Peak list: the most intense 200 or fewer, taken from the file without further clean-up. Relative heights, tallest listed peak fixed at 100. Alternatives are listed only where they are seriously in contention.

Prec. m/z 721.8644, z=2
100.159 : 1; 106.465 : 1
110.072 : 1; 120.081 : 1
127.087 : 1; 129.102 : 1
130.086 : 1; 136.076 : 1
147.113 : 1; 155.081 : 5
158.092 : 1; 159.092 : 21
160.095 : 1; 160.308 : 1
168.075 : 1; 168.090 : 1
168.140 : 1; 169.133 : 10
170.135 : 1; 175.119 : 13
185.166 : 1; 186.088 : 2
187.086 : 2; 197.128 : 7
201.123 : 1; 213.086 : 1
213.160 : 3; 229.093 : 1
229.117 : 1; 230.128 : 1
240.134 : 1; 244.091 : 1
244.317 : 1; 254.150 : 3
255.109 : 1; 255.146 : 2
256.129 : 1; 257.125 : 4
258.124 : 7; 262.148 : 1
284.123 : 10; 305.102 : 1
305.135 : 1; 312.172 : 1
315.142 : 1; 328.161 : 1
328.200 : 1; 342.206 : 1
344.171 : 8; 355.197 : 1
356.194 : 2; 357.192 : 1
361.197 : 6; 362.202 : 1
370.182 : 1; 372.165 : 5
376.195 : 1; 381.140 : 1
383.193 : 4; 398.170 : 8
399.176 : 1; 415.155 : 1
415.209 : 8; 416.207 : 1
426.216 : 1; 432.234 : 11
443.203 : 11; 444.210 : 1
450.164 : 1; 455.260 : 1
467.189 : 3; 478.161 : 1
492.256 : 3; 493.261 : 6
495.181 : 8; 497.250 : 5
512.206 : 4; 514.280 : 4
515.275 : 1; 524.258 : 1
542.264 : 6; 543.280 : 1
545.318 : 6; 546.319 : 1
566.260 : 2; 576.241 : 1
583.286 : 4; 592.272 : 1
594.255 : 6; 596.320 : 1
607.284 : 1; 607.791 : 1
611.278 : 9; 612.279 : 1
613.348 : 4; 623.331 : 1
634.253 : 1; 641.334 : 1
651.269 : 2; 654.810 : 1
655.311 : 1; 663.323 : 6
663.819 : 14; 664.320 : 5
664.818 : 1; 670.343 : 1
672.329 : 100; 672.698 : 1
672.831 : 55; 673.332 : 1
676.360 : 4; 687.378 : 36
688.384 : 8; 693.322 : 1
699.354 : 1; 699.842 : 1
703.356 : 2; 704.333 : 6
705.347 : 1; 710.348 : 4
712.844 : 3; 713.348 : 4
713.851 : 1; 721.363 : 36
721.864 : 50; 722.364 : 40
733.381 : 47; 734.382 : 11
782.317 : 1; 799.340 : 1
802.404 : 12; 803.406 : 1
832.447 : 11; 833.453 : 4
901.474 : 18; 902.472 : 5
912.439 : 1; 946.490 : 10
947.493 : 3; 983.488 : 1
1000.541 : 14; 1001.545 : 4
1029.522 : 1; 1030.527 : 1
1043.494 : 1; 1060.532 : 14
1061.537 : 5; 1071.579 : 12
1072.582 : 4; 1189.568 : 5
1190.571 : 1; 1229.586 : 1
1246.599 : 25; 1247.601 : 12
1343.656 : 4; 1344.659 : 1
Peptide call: VPGENNVGMIAWR
ID confidence: 99%
Modifications: none; Theoretical neutral mass: 1441.7136 Da; Matched intensity: 67%; From protein: Acetyl-CoA carboxylase (PSYICH_LOCUS350, A0A9P0CJ11); Protein's organism: Psylliodes chrysocephalus; Neutral mass: 1441.714 Da
Fragment matches: 127.087 [int(PG-CO)], 155.081 [int(PG)], 158.092 [y1-NH3], 159.092 [immonium W], 160.095 [immonium W isotope], 169.133 [a2], 170.135 [a2 isotope], 175.119 [y1], 197.128 [b2], 229.093 [int(NN)], 230.128 [int(AW-CO)], 244.091 [int(EN)], 254.150 [b3], 258.124 [int(AW)], 284.123 [int(PGE)], 328.161 [int(NNV)], 344.171 [y2-NH3], 355.197 [a4], 361.197 [y2], 362.202 [y2 isotope], 383.193 [b4], 398.170 [int(PGEN)], 399.176 [int(PGEN) isotope], 415.155 [int(GENN)], 415.209 [y3-NH3], 432.234 [y3], 512.206 [int(PGENN)], 545.318 [y4], 546.319 [y4 isotope], 583.286 [a6], 594.255 [b6-NH3], 611.278 [b6], 612.279 [b6 isotope], 663.323 [y12-H2O++], 663.819 [y12-NH3++], 664.320 [y12-NH3++ isotope], 664.818 [y12-NH3++ 2nd isotope], 672.329 [y12++], 672.831 [y12++ isotope], 673.332 [y12++ 2nd isotope], 676.360 [y5], 693.322 [b7-NH3], 710.348 [b7], 713.348 [precursor-NH3++], 713.851 [precursor-NH3++ isotope], 721.864 [precursor++], 722.364 [precursor++ isotope], 733.381 [y6], 734.382 [y6 isotope], 832.447 [y7], 833.453 [y7 isotope], 946.490 [y8], 947.493 [y8 isotope], 1060.532 [y9], 1061.537 [y9 isotope], 1189.568 [y10], 1190.571 [y10 isotope], 1246.599 [y11], 1247.601 [y11 isotope], 1343.656 [y12], 1344.659 [y12 isotope]
Further peaks fit a co-eluting peptide: GGAWAVVDPTINSR/2 at m/z 721.87, with 186.088 [b3], 262.148 [y2], 372.165 [b4], 376.195 [y3], 443.203 [b5], 687.378 [y6], 802.404 [y7], 901.474 [y8], 1000.541 [y9], 1071.579 [y10]

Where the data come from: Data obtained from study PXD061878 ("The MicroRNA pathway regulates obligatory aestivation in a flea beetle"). Sample origin: Psylliodes chrysocephalus. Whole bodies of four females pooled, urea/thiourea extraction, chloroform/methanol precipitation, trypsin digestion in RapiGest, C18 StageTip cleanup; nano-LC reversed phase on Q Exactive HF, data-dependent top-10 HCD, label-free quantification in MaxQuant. Digestion protease: trypsin. Fragmentation mode: HCD.